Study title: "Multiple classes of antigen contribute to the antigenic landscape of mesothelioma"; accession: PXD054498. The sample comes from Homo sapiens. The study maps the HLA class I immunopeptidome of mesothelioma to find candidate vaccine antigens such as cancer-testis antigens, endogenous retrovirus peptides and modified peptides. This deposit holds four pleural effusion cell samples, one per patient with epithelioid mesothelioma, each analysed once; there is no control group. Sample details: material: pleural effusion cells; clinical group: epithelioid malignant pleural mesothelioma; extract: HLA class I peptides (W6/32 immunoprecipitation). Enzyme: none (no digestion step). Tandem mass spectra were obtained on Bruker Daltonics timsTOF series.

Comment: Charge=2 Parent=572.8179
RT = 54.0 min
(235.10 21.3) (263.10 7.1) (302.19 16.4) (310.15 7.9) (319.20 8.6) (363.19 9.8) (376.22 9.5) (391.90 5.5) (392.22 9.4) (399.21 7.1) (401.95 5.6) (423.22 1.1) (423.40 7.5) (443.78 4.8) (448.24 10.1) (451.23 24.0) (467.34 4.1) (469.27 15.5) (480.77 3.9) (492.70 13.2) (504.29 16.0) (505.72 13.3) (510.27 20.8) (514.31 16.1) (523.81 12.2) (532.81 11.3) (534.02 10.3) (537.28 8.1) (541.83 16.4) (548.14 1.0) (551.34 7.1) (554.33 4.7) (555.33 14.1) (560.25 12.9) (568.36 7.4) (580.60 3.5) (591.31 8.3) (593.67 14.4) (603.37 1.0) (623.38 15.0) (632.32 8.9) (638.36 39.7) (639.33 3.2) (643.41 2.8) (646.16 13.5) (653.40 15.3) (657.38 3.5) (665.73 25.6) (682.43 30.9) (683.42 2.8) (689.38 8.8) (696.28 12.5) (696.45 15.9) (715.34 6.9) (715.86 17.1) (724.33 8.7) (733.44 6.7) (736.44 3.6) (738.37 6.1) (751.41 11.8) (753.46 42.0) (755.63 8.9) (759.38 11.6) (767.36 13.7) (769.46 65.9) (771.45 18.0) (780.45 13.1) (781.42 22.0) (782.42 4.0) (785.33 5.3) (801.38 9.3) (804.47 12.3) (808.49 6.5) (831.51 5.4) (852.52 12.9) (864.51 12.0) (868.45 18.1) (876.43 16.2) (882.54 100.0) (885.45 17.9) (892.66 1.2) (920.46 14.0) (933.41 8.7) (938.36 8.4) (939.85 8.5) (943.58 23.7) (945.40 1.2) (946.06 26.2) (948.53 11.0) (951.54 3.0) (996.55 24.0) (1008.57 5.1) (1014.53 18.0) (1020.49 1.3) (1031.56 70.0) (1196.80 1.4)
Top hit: DFISKFFKL
ID confidence: 99%
PTMs: none
Molecular formula: C58H85N11O13
Calculated mass: 1143.6328 Da
Error: -10.1 ppm
Explained intensity: 24%
Backbone bonds with an ion: 6 of 8
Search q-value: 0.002
Protein's organism: Homo sapiens
Stretches of unproven order: D1-F2, K8-L9
Fragment ions: 882.54 = y7, 769.46 = y6, 682.43 = y5, 235.10 = a2, 510.27 = internal SKFF, 885.45 = b7, 864.51 = y7-H2O, 376.22 = y6-H2O 2+, 591.31 = b5, 263.10 = b2, 738.37 = b6, 554.33 = y4, 683.42 = y5 isotope